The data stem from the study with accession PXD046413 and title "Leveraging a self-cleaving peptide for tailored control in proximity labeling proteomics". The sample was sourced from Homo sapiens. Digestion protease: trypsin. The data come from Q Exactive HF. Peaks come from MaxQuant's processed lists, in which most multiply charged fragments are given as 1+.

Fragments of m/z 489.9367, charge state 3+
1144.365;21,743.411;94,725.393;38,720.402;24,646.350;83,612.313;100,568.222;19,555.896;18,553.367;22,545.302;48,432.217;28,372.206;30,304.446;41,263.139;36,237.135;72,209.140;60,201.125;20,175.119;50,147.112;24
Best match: HVFIDLPTLQER, confident, 99%
Elemental formula: C67H106N18O19
Theoretical neutral mass: 1466.7882 Da
Mass error: +0.1 ppm
Share of listed intensity explained: 73%
Protein: Mitochondrial inner membrane m-AAA protease component paraplegin (SPG7, Q9UQ90)
Organism: Homo sapiens
Neutral mass: 1466.788 Da
Order not fixed by the main ion series: H1-V2, F3-D5, Q10-E11
Fragment ions: b5 = 612.31 | y6 = 743.41 | y5 = 646.35 | b2 = 237.14 | a2 = 209.14 | y1 = 175.12 | y4 = 545.30 | b6 = 725.39 | y6(2+) = 372.21 | y3 = 432.22